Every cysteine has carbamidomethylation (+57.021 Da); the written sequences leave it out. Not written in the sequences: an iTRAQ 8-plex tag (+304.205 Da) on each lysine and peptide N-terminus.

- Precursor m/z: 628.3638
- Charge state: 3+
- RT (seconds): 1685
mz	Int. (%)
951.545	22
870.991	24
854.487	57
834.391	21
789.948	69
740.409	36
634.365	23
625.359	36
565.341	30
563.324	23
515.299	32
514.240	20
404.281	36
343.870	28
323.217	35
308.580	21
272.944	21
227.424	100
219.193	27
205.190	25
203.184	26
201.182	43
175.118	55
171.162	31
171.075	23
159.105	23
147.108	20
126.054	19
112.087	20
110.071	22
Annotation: 175.118: y1; 563.324: y5; 854.487: y8; 625.359: y12^2; 740.409: y14^2; 404.281: b1; 634.365: b3; 515.299: b7^2; 112.087: imm R-NH3
ID: VTEPAARPPPPPPPR (fairly confident)
Elemental formula: C79[13C]7H139N24[15N]O22
Theoretical neutral mass: 1882.0732 Da
Error: -1.9 ppm
Backbone bonds with an ion: 5 of 14

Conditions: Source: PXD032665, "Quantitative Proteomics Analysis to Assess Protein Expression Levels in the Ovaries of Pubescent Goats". This one is from Capra hircus. Recorded for this sample: strain: Anhui white goat; material: ovary; itraq mix: prepubertal and pubertal ovaries. The peptides come from proteins digested with trypsin. Tandem mass spectra were obtained on Q Exactive HF.